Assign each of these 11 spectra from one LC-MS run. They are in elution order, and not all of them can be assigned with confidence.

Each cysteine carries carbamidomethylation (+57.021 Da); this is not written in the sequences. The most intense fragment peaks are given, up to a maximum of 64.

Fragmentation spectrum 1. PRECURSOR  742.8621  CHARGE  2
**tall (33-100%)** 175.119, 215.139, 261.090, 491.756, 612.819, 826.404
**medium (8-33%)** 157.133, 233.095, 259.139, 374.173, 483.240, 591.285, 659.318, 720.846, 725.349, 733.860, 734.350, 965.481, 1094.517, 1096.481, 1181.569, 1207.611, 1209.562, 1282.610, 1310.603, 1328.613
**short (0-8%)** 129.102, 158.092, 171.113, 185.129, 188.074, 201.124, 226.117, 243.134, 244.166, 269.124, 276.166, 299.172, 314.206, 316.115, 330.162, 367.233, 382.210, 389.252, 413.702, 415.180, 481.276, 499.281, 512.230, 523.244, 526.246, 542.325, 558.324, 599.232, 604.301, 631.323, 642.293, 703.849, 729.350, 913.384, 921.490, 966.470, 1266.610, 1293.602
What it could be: {"MELERPGGN[Ammonia-loss]EITR": "moderate"}
Ion assignments: 158.09 y1-17; 175.12 y1; 215.14 int IT; 233.10 a2; 243.13 int EL; 259.14 y2-17; 261.09 b2; 276.17 y2; 374.17 b3; 389.25 y3; 413.70 y8^2; 483.24 y9-17^2; 491.76 y9^2; 604.30 y11-17^2; 612.82 y11^2; 631.32 a5; 642.29 b5-17; 659.32 b5; 729.35 y7; 733.86 precursor-18^2; 734.35 precursor-17^2; 826.40 y8; 965.48 y9-17; 1094.52 y10-17; 1096.48 b10; 1207.61 y11-17; 1209.56 b11; 1282.61 a12; 1310.60 b12

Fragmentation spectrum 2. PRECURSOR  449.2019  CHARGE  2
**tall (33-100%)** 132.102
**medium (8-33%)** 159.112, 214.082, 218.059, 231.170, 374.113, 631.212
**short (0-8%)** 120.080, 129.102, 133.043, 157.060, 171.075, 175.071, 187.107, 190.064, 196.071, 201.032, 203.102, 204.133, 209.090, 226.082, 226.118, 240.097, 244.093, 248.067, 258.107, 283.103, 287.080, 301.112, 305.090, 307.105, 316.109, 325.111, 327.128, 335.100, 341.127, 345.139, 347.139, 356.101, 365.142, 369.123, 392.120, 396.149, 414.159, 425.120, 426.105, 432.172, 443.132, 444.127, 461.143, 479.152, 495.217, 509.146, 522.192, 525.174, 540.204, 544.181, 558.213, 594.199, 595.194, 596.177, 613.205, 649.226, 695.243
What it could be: {"GCSSSTSVL": "very strong"}
Mods: only the fixed ones; Bonds covered: 6 of 8; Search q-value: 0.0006; Protein's organism: Homo sapiens; Cleavage: one end was not made by the enzyme
Ion assignments: 132.10 y1; 133.04 Imm-C(cam); 157.06 int SS-18; 159.11 int SV-28; 175.07 int SS; 187.11 int SV; 190.06 a2; 218.06 b2; 231.17 y2; 248.07 int CS; 287.08 b3-18; 305.09 b3; 335.10 int CSS; 374.11 b4-18; 392.12 b4; 461.14 b5-18; 479.15 b5; 649.23 b7-18

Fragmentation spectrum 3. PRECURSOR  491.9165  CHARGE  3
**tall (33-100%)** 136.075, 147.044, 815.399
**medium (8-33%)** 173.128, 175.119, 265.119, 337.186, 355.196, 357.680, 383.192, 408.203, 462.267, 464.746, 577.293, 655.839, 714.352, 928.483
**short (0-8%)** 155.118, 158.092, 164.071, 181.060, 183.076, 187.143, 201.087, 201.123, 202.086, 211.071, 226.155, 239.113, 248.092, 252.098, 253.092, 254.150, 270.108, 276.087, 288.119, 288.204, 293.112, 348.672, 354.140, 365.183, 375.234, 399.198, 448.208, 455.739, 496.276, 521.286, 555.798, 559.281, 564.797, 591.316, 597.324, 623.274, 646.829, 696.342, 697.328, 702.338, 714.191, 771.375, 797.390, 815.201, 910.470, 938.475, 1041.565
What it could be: {"YEAS[Dehydrated]ILTHDSSIR": "strong"}
Mods: dehydration on S4; Bonds covered: 12 of 12; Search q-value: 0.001; Protein's organism: Homo sapiens
Ion assignments: 136.08 Imm-Y; 158.09 y1-17; 173.13 int SI-28; 175.12 y1; 183.08 int EA-18; 201.09 int EA; 201.12 int SI; 239.11 int TH; 252.10 int EAS[Dehydrated]-18; 253.09 int HD; 254.15 int AS[Dehydrated]I; 265.12 a2; 270.11 int EAS[Dehydrated]; 288.20 y2; 293.11 b2; 348.67 y6-18^2; 354.14 int THD; 357.68 y6^2; 375.23 y3; 383.19 int EAS[Dehydrated]I; 399.20 y7-18^2; 408.20 y7^2; 455.74 y8-18^2; 462.27 y4; 464.75 y8^2; 521.29 y9^2; 555.80 y10^2; 559.28 y5-18; 577.29 y5; 591.32 y11^2; 646.83 y12-18^2; 655.84 y12^2; 696.34 y6-18; 697.33 y6-17; 714.35 y6; 797.39 y7-18; 815.40 y7; 910.47 y8-18; 928.48 y8; 1041.57 y9

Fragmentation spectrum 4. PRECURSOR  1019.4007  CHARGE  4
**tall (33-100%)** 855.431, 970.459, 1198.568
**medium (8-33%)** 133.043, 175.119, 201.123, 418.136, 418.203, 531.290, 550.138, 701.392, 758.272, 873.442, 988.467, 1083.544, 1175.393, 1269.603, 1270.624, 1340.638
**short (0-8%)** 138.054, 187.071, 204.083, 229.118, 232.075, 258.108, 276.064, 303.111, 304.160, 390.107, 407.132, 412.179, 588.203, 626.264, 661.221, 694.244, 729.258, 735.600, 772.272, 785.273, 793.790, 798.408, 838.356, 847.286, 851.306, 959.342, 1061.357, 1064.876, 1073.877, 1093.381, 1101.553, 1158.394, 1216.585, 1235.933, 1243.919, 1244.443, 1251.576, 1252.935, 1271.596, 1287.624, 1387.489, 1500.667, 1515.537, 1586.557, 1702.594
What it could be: no reliable match

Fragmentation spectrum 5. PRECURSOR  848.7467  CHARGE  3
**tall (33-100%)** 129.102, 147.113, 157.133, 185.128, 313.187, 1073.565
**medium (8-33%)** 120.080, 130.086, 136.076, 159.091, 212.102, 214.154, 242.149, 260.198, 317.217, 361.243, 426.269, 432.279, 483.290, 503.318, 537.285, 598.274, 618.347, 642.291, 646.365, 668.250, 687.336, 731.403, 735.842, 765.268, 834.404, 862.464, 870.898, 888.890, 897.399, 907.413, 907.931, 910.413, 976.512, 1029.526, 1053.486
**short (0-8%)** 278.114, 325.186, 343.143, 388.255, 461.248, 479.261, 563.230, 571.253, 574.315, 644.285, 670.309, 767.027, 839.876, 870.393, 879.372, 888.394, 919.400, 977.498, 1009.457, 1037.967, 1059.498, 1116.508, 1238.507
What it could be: {"AIQLTYNPDESSKPNMIDAATLK plus an aluminium ion in place of three protons (+23.958 Da), site not determined": "strong"}
Protein's organism: Homo sapiens
Ion assignments: 129.10 y1-18; 130.09 y1-17; 136.08 Imm-Y; 147.11 y1; 157.13 a2; 185.13 b2; 212.10 int NP; 214.15 int IQ-28; 242.15 int IQ; 260.20 y2; 278.11 int YN; 313.19 b3; 343.14 int PNM; 361.24 y3; 426.27 b4; 432.28 y4; 503.32 y5; 537.29 y10^2; 571.25 int PNMID; 618.35 y6; 642.29 int PNMIDA; 668.25 int PD[Cation:Al]ESSK; 862.46 y8; 870.90 y16^2; 907.41 b16^2; 919.40 y17-17^2; 976.51 y9; 1009.46 y18^2; 1073.57 y10; 1116.51 y20^2; 1238.51 b11-18

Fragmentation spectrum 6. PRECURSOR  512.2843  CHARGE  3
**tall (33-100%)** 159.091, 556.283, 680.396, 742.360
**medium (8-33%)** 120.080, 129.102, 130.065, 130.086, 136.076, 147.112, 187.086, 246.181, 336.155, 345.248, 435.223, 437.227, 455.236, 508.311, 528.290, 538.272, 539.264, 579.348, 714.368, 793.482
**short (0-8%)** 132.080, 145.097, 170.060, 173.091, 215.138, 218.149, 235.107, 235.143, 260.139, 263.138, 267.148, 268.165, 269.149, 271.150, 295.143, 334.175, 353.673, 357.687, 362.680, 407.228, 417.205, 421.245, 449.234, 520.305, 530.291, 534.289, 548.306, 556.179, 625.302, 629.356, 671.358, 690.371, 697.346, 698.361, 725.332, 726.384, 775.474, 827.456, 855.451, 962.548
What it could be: {"[Carbamyl]-RAPSTWLTAYVVK": "strong"}
Mods: carbamylation on the N-terminus; Bonds covered: 10 of 12; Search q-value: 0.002; Protein's organism: Homo sapiens
Ion assignments: 129.10 y1-18; 130.09 y1-17; 136.08 Imm-Y; 145.10 int TA-28; 147.11 y1; 159.09 Imm-W; 173.09 int TA; 215.14 int LT; 235.11 int AY; 235.14 int YV-28; 246.18 y2; 263.14 int YV; 271.15 b2; 334.18 int AYV; 336.16 int TAY; 345.25 y3; 362.68 b6-18^2; 435.22 int TAYV; 437.23 b4-18; 455.24 b4; 508.31 y4; 528.29 a5; 538.27 b5-18; 556.28 b5; 579.35 y5; 680.40 y6; 714.37 a6; 725.33 b6-17; 742.36 b6; 775.47 y7-18; 793.48 y7; 855.45 b7

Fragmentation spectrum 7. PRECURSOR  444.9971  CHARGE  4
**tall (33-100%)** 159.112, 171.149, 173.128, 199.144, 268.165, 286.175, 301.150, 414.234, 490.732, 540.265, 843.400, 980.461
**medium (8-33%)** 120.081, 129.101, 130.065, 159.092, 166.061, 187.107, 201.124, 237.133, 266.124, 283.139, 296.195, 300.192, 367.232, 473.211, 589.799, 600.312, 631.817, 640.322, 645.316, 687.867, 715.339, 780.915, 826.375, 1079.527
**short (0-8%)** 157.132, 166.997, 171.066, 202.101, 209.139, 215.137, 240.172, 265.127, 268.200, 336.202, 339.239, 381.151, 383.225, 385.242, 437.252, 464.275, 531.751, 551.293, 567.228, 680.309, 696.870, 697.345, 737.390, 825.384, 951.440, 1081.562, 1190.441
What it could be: {"VVSVLTVVHQDWLN[Ammonia-loss]GK": "weak"}
Ion assignments: 129.10 y1-18; 159.09 Imm-W; 171.15 a2; 173.13 int TV-28; 187.11 y2-17; 199.14 b2; 201.12 int TV; 209.14 int VH-28; 215.14 int LT; 237.13 int VH; 266.12 int HQ; 268.17 b3-18; 283.14 y3-18; 286.18 b3; 300.19 int SVL; 301.15 y3; 336.20 int VVH; 367.23 b4-18; 381.15 int HQD; 385.24 b4; 414.23 y4; 437.25 int TVVH; 490.73 y8^2; 531.75 y9-17^2; 540.27 y9^2; 567.23 int HQDW; 589.80 y10^2; 600.31 y5; 640.32 y11^2; 687.87 y12-18^2; 696.87 y12^2; 715.34 y6; 737.39 y13-18^2; 780.92 y14-18^2; 825.38 y7-18; 826.38 y7-17; 843.40 y7; 980.46 y8; 1079.53 y9

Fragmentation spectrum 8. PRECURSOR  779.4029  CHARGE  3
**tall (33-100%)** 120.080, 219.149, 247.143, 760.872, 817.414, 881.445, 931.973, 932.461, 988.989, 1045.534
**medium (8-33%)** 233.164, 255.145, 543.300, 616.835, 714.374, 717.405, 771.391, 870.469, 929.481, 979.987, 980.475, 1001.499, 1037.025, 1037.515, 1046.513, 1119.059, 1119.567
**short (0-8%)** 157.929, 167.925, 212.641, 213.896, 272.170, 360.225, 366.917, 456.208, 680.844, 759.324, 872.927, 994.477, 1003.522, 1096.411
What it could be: {"VFLNTQLCQFRPDAFGGLPR": "very strong"}
Mods: only the fixed ones; Bonds covered: 12 of 19; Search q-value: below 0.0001; Protein's organism: Homo sapiens; Cleavage: one end was not made by the enzyme
Ion assignments: 120.08 Imm-F; 219.15 a2; 247.14 b2; 255.15 y2-17; 272.17 y2; 360.23 b3; 543.30 y10^2; 616.84 y11^2; 717.41 y7; 760.87 y13^2; 817.41 y14^2; 872.93 y15-17^2; 881.45 y15^2; 929.48 y9; 931.97 y16^2; 979.99 y17-18^2; 980.48 y17-17^2; 988.99 y17^2; 1037.03 y18-17^2; 1045.53 y18^2; 1119.06 y19^2; 1119.57 y19^2 M+1

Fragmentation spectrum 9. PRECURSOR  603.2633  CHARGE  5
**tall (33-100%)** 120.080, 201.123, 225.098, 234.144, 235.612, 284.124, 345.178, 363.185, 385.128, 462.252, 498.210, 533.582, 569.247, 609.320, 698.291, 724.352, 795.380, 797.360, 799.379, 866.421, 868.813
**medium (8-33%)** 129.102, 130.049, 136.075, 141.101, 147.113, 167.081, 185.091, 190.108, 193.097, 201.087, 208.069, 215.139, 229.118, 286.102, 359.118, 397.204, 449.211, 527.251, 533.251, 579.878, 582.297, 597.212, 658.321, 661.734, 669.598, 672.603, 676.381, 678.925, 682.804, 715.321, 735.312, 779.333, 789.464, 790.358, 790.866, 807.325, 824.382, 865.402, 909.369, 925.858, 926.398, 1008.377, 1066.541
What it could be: {"SHCIAEVENDEMPADLPSLAADFVESK plus a calcium ion in place of two protons (+37.947 Da), site not determined": "strong"}
Protein's organism: Homo sapiens
Ion assignments: 120.08 Imm-F; 129.10 y1-18; 147.11 y1; 167.08 int PS-18; 185.09 int PS; 201.09 int AE; 201.12 int SL; 225.10 b2; 229.12 int EV; 234.14 y2; 345.18 y3-18; 359.12 int END; 363.19 y3; 385.13 b3; 462.25 y4; 498.21 b4; 569.25 b5; 582.30 y11^2; 609.32 y5; 698.29 b6; 715.32 y13^2; 724.35 y6; 790.36 y15-18^2; 790.87 y15-17^2; 795.38 y7; 797.36 b7; 799.38 y15^2; 866.42 y8; 868.81 b15^2; 926.40 b8; 1008.38 b18-18^2; 1066.54 y10

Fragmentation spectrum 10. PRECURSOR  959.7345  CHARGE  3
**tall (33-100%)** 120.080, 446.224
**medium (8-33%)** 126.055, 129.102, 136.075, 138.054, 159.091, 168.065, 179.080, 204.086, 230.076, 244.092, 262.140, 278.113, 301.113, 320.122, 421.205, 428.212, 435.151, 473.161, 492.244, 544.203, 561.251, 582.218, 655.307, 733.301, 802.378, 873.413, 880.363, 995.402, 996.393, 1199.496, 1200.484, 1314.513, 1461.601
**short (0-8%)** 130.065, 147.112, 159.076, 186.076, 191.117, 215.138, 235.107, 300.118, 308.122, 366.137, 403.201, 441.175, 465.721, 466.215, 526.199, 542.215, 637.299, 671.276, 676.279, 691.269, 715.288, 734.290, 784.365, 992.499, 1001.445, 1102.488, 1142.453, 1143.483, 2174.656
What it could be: {"[Carbamyl]-LTYAYFAGGDAGDAFDGFDFGDDPSDK": "weak"}
Ion assignments: 120.08 Imm-F; 129.10 a1; 136.08 Imm-Y; 147.11 y1; 230.08 int GGD; 235.11 int YA; 244.09 int GDA; 262.14 y2; 300.12 int DPS; 301.11 int AGGD; 320.12 int FDG; 403.20 b3-18; 421.21 b3; 428.21 y4-18; 435.15 int DGFD; 446.22 y4; 492.24 b4; 561.25 y5; 637.30 b5-18; 655.31 b5; 676.28 y6; 715.29 y7-18; 733.30 y7; 784.37 b6-18; 802.38 b6; 873.41 b7; 880.36 y8; 995.40 y9; 1102.49 b10; 1142.45 y10; 1199.50 y11; 1314.51 y12; 1461.60 y13

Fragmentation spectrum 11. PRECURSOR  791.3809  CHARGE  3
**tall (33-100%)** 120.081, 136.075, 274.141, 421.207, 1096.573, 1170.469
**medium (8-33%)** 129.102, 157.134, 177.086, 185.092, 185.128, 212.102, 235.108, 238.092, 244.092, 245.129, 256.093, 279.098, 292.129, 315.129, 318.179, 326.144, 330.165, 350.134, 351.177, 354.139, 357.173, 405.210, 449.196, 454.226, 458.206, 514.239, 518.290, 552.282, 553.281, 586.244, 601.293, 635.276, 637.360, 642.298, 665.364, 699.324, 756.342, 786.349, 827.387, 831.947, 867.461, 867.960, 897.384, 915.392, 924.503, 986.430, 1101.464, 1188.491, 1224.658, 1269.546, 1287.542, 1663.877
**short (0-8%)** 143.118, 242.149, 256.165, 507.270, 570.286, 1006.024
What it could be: {"[Carbamyl]-GHIYQGSEADSVFSGFLIFPSA": "strong"}
Mods: carbamylation on the N-terminus; Bonds covered: 14 of 21; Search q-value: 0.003; Protein's organism: Homo sapiens
Ion assignments: 120.08 Imm-F; 136.08 Imm-Y; 177.09 y2; 185.09 int PS; 235.11 int FS; 238.09 b2; 245.13 int FP; 274.14 y3; 292.13 int YQ; 318.18 int GFL; 351.18 b3; 405.21 int IYQ; 421.21 y4; 449.20 b8-18^2; 458.21 b8^2; 514.24 b4; 586.24 b11-17^2; 635.28 b12-18^2; 642.30 b5; 699.32 b6; 786.35 b7; 897.38 b8-18; 915.39 b8; 986.43 b9; 1101.46 b10; 1170.47 b11-18; 1188.49 b11; 1269.55 b12-18; 1287.54 b12

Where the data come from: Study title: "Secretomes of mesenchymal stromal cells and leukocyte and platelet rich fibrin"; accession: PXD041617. This one is from Homo sapiens. The sample: material: L-PRF conditioned medium; extract: conditioned medium, 3 kDa ultrafiltration. The proteins underwent trypsin digestion. Precursors were fragmented using HCD; instrument: LTQ Orbitrap Elite.